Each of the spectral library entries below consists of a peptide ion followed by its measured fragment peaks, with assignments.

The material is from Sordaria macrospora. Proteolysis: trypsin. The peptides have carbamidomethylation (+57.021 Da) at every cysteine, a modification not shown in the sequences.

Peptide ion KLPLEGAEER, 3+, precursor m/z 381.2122
84.045[31] E-18 immonium
84.081[42] K-17 immonium
86.097[46] L/I immonium
101.071[16] internal GA-28
102.055[66] E immonium
129.066[13] internal GA
129.102[26]
130.050[10]
158.092[7] y1-17
175.119[27] y1
181.134[15]
183.149[17] internal LP-28
196.437[6]
197.164[6]
201.087[5] internal AE
211.144[20] internal LP
224.175[11] b2-18
242.185[13] b2
269.125[4]
287.136[5] y2-17
294.216[3]
304.161[50] y2
311.245[3] a3
322.212[15] b3-17
324.229[4] internal LPL
339.240[27] b3
340.187[17] internal PLE
397.207[10] internal PLEG
407.301[8]
415.195[16] y3-18
424.329[11] a4
433.204[59] y3
435.296[16] b4-17
452.326[27] b4
504.240[17] y4
544.237[3] y5-17
561.263[100] y5
638.386[4] b6
672.298[25] y6-18
690.305[16] y6
Match confidence: 99%

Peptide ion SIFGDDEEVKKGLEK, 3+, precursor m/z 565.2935
120.077[22]
128.107[5]
130.086[3] y1-17
147.113[7] y1
173.128[100] a2
183.113[6] b2-18
183.149[7]
201.123[22] b2
205.097[3] internal FG
211.143[4]
245.076[8] internal DE
257.197[10] internal KK
258.145[4] y2-18
276.156[3] y2
320.124[3] internal FGD
374.120[2] internal DEE
435.149[6] internal FGDD
446.260[9] y4
530.304[2] y9^2
546.177[3]
556.344[4] y5-18
574.356[8] y5
645.335[5] y11^2
664.840[3] y12-18^2
702.453[11] y6
738.370[6] y13-18^2
801.520[9] y7
820.437[3]
863.440[3]
865.456[4]
919.507[9]
930.560[10] y8
1059.594[5] y9
1174.621[9] y10
1200.572[3]
1218.582[4]
1346.679[33] y12
1347.653[3]
1365.653[4]
1493.751[66] y13
Match confidence: 99%

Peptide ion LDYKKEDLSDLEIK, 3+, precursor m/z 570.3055
129.102[100] y1-18
130.065[21]
130.086[34] y1-17
136.076[48] Y immonium
147.113[54] y1
159.091[21]
183.113[25]
201.123[47] a2
229.118[34] b2
243.134[13] internal LE
251.101[10]
256.108[13]
260.197[65] y2
273.134[68]
284.102[16]
292.165[15] internal YK
301.129[18]
301.787[10]
310.175[11]
397.205[15]
430.172[13]
445.192[15] internal EDLS
468.244[22]
502.326[27] y4
597.287[36]
617.350[25] y5
664.325[19]
704.381[67] y6
710.371[69]
740.891[18] y12^2
777.406[18] b6
798.406[19] y13^2
817.468[24] y7
821.406[30]
839.414[100]
892.431[17] b7
932.482[20] y8
1035.476[24]
1061.539[37] y9
1189.631[40] y10
Match confidence: 99%

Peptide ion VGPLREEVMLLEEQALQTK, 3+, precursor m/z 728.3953
199.181[7] internal LL-28
215.140[6] internal LE-28
227.176[6] internal LL
240.098[5]
241.081[4]
243.134[10] internal LE
248.161[19] y2
311.134[4]
358.209[9] y3-18
359.192[11] y3-17
369.139[6]
376.220[18] y3
426.749[6]
440.177[5]
489.302[17] y4
497.182[6]
506.268[6] b9^2
560.341[21] y5
671.371[13] y6-17
688.397[15] y6
781.421[23] b7
799.432[9] y7-18
817.440[43] y7
857.320[6]
880.489[52] b8
909.358[4]
912.455[10]
928.470[13] y8-18
946.485[67] y8
983.533[10] a9
995.364[11]
1011.529[100] b9
1025.529[8]
1059.567[40] y9
1096.610[16]
1124.613[71] b10
1125.601[11]
1172.665[14]
1237.692[25] b11
1366.743[14] b12
Match confidence: 99%

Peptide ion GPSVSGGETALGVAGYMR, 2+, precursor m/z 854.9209
127.087[8] a2
155.082[8] b2
175.118[3] y1
187.108[1] internal SV
197.091[2]
224.103[14] b3-18
242.113[15] b3
278.148[1]
293.125[4]
295.176[14]
296.160[1]
311.135[3]
313.186[10] a4
323.172[10] b4-18
341.182[2] b4
382.207[3]
410.203[4] b5-18
428.213[2] b5
467.225[2] b6-18
526.243[7] y4
597.281[16] y5
611.309[2]
653.289[3] b8-18
696.347[5] y6
753.370[29] y7
825.369[1] b10-18
845.906[1] parent-18^2
866.453[19] y8
937.495[14] y9
938.458[3] b11-18
1038.539[29] y10
1167.582[10] y11
1224.606[21] y12
1263.597[1]
1281.630[46] y13
1282.615[4]
1350.644[7] y14-18
1368.652[100] y14
1467.712[8] y15
1554.754[9] y16
Match confidence: 99%